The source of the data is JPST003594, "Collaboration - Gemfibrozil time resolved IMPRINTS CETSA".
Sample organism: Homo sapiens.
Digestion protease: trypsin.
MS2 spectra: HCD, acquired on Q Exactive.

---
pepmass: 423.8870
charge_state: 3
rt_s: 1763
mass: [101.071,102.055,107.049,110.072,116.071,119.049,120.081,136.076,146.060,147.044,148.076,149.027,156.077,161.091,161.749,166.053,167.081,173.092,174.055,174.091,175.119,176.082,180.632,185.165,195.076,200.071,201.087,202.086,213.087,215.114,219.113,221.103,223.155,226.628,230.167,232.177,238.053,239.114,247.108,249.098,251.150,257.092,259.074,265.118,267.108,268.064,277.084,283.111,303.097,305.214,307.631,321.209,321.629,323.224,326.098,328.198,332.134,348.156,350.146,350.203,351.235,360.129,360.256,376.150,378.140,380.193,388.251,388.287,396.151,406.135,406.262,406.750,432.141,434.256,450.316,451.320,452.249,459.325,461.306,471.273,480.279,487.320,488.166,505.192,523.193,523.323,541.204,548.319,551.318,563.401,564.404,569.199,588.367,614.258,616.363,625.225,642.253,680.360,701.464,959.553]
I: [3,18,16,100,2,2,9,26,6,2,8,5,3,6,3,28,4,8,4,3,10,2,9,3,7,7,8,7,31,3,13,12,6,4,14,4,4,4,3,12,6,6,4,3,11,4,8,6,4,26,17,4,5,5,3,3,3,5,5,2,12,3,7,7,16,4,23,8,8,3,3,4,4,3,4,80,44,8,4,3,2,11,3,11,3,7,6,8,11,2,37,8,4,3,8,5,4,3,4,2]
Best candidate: M(+15.99)YEEHLK(+304.21)
Certainty: good, 90%
Chemical formula: C50[13C]7H89N11[15N]2O17S | Error: -0.3 ppm | Explained intensity: 41% | Cleavages seen: 4 of 6 | Protein: Enhancer of rudimentary homolog (ERH, P84090) | Taxon: Homo sapiens | Observed mass: 1268.639 Da
Ion assignments:
  451.320 y(1)
  564.404 y(2)
  701.464 y(3)
  351.235 y(3)²⁺
  959.553 y(5)
  480.279 y(5)²⁺
  569.199 b(4)
  406.750 y(4)-H2O²⁺
  471.273 y(5)-H2O²⁺
  247.108 b(2)-CH4SO
  376.150 b(3)-CH4SO
  505.192 b(4)-CH4SO
  642.253 b(5)-CH4SO
  283.111 a(2)
  378.140 int. EEH-H2O
  380.193 int. EHL
  396.151 int. EEH
  102.055 Imm-E
  110.072 Imm-H
  136.076 Imm-Y
  305.214 cleaved tag